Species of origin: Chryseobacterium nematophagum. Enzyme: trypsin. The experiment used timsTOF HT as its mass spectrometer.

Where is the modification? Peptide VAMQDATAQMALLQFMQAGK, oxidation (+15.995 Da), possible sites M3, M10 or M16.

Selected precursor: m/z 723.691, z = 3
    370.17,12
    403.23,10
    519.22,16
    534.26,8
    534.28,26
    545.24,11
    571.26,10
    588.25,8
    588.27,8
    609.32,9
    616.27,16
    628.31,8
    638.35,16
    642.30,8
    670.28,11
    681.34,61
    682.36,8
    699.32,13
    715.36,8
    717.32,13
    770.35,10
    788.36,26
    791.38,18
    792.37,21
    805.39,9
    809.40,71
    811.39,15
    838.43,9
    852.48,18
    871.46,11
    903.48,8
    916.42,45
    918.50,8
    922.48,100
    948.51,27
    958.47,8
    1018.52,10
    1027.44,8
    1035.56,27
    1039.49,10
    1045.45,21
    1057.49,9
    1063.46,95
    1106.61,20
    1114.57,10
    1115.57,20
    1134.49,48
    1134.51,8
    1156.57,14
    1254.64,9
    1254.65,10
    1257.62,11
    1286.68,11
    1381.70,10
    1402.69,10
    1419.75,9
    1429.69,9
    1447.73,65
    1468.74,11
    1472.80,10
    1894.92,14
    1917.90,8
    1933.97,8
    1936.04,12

Localization to M10 is in line with y7 at 809.40, y8 at 922.48 and b10 at 1063.46; localization to M16 is not. The fragment evidence, b6 at 616.27, b8 at 788.36 and b9 at 916.42, agrees with M10 but not with M3. The residue carrying it is M10: VAMQDATAQM[Oxidation]ALLQFMQAGK.

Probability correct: 99%
Peak annotations: y4 (403.23), y5 (534.28), y6 (681.34), y7 (809.40), y8 (922.48), y9 (1035.56), y10 (1106.61), y12 (1381.70), b5 (545.24), b6 (616.27), b7 (717.32), b8 (788.36), b9 (916.42), b10 (1063.46), b11 (1134.49), b17 (1894.92), y7-NH3 (792.37), y9-NH3 (1018.52), b7-H2O (699.32), b8-H2O (770.35), b10-H2O (1045.45)